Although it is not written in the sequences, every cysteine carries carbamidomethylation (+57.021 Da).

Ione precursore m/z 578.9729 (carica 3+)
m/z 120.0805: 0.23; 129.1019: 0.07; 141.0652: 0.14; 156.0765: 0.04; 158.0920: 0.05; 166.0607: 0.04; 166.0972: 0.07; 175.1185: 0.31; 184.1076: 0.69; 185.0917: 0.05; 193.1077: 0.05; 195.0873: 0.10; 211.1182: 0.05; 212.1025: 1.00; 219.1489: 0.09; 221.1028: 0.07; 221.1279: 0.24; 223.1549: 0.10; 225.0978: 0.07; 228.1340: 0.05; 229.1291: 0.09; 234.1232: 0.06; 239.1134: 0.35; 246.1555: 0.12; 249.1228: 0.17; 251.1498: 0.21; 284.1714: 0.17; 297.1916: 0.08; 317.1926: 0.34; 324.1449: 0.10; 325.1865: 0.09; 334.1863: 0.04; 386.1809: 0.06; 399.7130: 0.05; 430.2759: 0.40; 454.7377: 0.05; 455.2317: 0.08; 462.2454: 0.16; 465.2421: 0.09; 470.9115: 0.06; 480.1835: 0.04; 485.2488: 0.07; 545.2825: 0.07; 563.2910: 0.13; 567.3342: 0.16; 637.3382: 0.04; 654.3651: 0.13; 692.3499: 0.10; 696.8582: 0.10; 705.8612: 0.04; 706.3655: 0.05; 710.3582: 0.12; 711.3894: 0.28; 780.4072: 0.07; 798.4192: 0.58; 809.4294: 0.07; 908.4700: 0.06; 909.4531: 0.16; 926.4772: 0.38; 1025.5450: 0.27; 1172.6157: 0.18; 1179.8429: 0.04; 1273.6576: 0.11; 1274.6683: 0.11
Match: [+26.0157]-NAIHTFVQSGSHLAAR
Reliability: 90%
Error: +0.4 ppm; Share of listed intensity explained: 91%; Bonds covered: 15 of 15; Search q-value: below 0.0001; Precursor neutral mass: 1733.897 Da; Residues the ladder does not order: none
Peak assignments: 212.1025 (b2) | 184.1076 (a2) | 798.4192 (y8) | 430.2759 (y4) | 926.4772 (y9) | 239.1134 (int. HT) | 317.1926 (y3) | 175.1185 (y1) | 711.3894 (y7) | 1025.5450 (y10) | 221.1279 (int. TF-CO) | 120.0805 (immonium F) | 251.1498 (int. IH) | 1172.6157 (y11) | 249.1228 (int. TF) | 284.1714 (y5++) | 909.4531 (y9-NH3) | 567.3342 (y5) | 462.2454 (b4) | 141.0652 (b1) | 563.2910 (b5) | 654.3651 (y6) | 246.1555 (y2) | 710.3582 (b6) | 1274.6683 (y12 13C) | 1273.6576 (y12) | 692.3499 (b6-H2O) | 223.1549 (int. IH-CO) | 696.8582 (y13-H2O++) | 325.1865 (b3) | 229.1291 (y2-NH3) | 297.1916 (a3) | 455.2317 (y9-NH3++) | 809.4294 (b7) | 485.2488 (int. HTFV) | 780.4072 (y8-H2O) | 545.2825 (b5-H2O) | 221.1028 (int. HT-H2O) | 225.0978 (int. SH) | 470.9115 (y13+++) | 386.1809 (int. HTF) | 908.4700 (y9-H2O) | 706.3655 (y13++ 13C) | 454.7377 (y9-H2O++) | 399.7130 (y8++) | 228.1340 (int. VQ) | 158.0920 (y1-NH3) | 211.1182 (int. HT-CO) | 705.8612 (y13++) | 637.3382 (y12++)

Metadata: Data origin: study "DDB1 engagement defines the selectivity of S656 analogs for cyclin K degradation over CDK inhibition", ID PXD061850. Material from Homo sapiens was analysed. Sample details: strain: OCI-AML5; material: cells. Cleaved with trypsin. The instrument in this experiment was Q Exactive HF; ions were fragmented by HCD.